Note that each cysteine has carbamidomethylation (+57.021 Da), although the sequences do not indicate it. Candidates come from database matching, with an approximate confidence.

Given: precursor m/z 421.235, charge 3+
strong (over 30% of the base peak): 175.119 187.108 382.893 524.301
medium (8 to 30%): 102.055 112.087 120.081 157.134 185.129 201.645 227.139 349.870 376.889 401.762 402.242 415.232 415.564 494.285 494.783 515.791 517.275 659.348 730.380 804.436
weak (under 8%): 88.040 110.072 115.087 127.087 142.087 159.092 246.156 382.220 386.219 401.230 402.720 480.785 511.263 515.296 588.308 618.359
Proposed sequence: DVSK[+28.0313]WSEK[+28.0313]AR
Certainty: 0.90
Next best: none close
PTMs: dimethylation on K4 and dimethylation on K8
Share of listed intensity explained: 70%
Bond coverage: 8 of 9
Source protein: Serine hydrolase BPHL (Bphl, Q8R164)
Position in protein: 181-190
Taxon: Mus musculus
Stretches of unproven order: S6-E7
Labelled peaks: y9^3 382.893, a2 187.108, y8^2 524.301, y1 175.119, y3^2 201.645, y8^3 349.870, int SK[+28.0313]WS 517.275, parent-NH3^3 415.564, y8-NH3^2 515.791, imm E 102.055, parent-H2O^3 415.232, imm R-NH3 112.087, y6 804.436, y8-H2O^2 515.296, imm W 159.092, y7^2 480.785, y6^2 402.720, y5 618.359, y2 246.156, a1 88.040

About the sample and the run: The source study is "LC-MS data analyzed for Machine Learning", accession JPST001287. The sample comes from Mus musculus. Sample conditions: strain: C57BL/6; material: liver; health: healthy adult male; extract: tryptic and Lys-C peptides; mix: light and heavy dimethyl-labelled liver digest 1:1. Enzyme used for proteolysis: trypsin. MS used: Q Exactive.